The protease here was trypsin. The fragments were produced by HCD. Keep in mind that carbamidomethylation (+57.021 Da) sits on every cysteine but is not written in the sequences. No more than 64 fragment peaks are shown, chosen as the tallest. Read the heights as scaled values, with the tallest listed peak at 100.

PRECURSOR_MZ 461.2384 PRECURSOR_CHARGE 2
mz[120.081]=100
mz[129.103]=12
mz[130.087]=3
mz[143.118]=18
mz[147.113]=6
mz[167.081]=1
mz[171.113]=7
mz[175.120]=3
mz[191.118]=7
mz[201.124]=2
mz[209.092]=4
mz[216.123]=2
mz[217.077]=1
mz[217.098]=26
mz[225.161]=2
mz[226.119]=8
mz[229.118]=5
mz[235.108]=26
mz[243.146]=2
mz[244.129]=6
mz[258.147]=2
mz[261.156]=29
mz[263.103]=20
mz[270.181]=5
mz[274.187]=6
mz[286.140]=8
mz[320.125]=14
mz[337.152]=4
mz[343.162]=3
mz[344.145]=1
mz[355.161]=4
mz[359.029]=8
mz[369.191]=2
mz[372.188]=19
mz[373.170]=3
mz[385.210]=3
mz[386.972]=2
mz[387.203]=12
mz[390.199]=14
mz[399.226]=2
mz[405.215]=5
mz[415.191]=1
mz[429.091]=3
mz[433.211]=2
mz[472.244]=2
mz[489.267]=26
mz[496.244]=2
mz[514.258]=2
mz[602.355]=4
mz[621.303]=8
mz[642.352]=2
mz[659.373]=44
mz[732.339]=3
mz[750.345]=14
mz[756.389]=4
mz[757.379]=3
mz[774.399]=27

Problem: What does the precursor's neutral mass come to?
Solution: Result 920.462 Da; calc: (m/z − 1.00728) × 2.

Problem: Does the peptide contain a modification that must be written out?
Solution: None.

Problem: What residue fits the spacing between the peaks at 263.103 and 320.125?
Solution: The residue mass of glycine (G) is 57.021, which matches the gap of 57.022.

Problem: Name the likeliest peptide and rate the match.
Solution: FDGLVENK - 99%

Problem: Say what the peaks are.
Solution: 147.113 (y1) | 261.156 (y2) | 390.199 (y3) | 489.267 (y4) | 602.355 (y5) | 659.373 (y6) | 774.399 (y7) | 263.103 (b2) | 320.125 (b3) | 433.211 (b4) | 129.103 (y1-H2O) | 130.087 (y1-NH3) | 243.146 (y2-H2O) | 244.129 (y2-NH3) | 372.188 (y3-H2O) | 373.170 (y3-NH3) | 472.244 (y4-NH3) | 642.352 (y6-NH3) | 756.389 (y7-H2O) | 757.379 (y7-NH3) | 235.108 (a2) | 405.215 (a4) | 143.118 (int. GL-CO) | 171.113 (int. GL) | 201.124 (int. VE-CO) | 229.118 (int. VE) | 270.181 (int. GLV) | 286.140 (int. DGL) | 343.162 (int. VEN) | 385.210 (int. DGLV) | 399.226 (int. GLVE) | 120.081 (imm F)

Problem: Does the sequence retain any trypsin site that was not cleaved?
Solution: There are none.

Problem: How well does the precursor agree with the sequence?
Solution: The m/z calculates to 461.2374, so the error is +2.1 ppm.

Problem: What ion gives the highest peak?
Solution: Peak m/z 120.081 -> imm F: the immonium ion of phenylalanine.